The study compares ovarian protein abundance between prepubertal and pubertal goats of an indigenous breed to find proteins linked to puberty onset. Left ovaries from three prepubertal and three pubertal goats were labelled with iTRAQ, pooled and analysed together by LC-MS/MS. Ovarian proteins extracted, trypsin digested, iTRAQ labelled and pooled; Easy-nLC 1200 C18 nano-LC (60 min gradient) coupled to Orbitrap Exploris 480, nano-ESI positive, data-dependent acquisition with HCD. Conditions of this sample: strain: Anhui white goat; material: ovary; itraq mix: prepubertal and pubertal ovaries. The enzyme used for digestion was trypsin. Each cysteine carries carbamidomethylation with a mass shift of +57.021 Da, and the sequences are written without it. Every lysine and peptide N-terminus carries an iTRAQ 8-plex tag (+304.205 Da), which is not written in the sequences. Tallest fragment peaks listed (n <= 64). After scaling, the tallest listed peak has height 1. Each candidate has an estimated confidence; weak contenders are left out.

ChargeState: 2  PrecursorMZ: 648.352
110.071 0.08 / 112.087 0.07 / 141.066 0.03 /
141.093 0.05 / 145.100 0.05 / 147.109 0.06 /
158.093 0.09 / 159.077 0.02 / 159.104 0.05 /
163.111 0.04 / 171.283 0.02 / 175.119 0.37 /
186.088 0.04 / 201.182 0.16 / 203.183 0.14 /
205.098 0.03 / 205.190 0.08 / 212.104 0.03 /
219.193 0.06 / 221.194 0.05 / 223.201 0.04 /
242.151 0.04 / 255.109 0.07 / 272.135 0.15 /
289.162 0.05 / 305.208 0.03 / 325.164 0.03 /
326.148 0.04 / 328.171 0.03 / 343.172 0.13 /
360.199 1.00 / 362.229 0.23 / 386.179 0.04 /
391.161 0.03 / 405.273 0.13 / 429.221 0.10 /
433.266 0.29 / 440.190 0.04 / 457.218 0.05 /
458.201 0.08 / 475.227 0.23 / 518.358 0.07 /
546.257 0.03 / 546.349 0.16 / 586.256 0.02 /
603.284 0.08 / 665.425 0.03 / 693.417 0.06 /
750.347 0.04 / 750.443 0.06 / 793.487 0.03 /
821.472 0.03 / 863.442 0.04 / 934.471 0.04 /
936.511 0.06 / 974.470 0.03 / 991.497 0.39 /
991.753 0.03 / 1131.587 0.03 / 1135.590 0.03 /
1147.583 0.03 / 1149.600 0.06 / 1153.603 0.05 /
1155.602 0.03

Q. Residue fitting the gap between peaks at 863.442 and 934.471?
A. The gap is 71.029, which matches alanine (A), residue mass 71.037.

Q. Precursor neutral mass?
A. By the relation M = (m/z − 1.00728) × 2, M is 1294.689 Da.

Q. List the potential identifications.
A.
* GALFGAN(deam)ANR, 0.99

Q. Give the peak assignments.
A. 112.087 imm. R-17; 158.093 y1-17; 175.119 y1; 186.088 internal AN; 205.098 internal FG; 272.135 y2-17; 289.162 y2; 343.172 y3-17; 360.199 y3; 362.229 b1; 391.161 internal FGAN(deam); 405.273 a2; 433.266 b2; 457.218 y4-18; 458.201 y4-17; 475.227 y4; 518.358 a3; 546.257 y5; 546.349 b3; 586.256 y6-17; 603.284 y6; 665.425 a4; 693.417 b4; 750.347 y7; 750.443 b5; 793.487 a6; 821.472 b6; 863.442 y8; 934.471 y9; 936.511 b7

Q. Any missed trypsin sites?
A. There are none.